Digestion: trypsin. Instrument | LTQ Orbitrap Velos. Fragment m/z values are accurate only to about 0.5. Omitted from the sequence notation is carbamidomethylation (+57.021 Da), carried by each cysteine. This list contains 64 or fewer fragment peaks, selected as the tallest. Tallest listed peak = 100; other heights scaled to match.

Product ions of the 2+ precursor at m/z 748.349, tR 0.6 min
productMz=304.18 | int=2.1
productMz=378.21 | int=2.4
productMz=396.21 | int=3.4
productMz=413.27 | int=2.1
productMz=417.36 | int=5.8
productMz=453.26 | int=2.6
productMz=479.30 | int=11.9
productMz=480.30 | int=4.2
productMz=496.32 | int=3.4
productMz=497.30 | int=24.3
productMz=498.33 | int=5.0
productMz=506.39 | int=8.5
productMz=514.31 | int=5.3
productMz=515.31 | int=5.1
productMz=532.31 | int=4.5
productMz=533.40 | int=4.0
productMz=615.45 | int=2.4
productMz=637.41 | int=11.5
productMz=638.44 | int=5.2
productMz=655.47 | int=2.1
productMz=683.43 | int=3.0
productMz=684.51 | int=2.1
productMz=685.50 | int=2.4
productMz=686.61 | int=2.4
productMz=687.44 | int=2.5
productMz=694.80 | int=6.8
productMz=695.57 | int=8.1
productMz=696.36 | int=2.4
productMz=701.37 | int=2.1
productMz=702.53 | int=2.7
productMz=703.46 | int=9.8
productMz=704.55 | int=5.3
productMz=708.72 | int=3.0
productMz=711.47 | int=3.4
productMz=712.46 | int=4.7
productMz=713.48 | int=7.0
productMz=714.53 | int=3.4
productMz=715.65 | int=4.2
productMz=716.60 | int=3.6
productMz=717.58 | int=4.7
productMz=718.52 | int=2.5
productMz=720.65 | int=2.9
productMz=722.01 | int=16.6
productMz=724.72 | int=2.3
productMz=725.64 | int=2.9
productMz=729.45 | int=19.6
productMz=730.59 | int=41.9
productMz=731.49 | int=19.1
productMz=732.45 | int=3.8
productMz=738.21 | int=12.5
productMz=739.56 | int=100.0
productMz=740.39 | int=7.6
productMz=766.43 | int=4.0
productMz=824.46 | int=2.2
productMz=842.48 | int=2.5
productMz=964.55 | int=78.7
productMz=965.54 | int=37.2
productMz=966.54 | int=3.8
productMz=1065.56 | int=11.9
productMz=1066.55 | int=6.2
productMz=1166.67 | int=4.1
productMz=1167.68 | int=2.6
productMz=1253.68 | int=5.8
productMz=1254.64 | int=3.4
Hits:
  QNSTTPTEGYIER [0.99]
Mods: none
Calculated monoisotopic mass: 1494.6951 Da
Explained intensity: 62%
Backbone bonds with an ion: 8 of 12
Neutral mass: 1494.683 Da
Order not shown by the fragments: Q1-N2, P6-T7, G9-Y10, E12-R13
Fragment ions: 304.18 is y2+; 413.27 is b4-H2O+; 417.36 is y3+; 514.31 is b5-H2O+; 532.31 is b5+; 637.41 is y5+; 638.44 is y5+ isotope; 712.46 is b7-H2O+; 713.48 is b7-NH3+; 714.53 is b7-NH3+ isotope; 730.59 is b7+; 731.49 is b7+ isotope; 739.56 is precursor-H2O++; 766.43 is y6+; 842.48 is b8-NH3+; 964.55 is y8+; 965.54 is y8+ isotope; 1065.56 is y9+; 1066.55 is y9+ isotope; 1166.67 is y10+; 1167.68 is y10+ isotope; 1253.68 is y11+; 1254.64 is y11+ isotope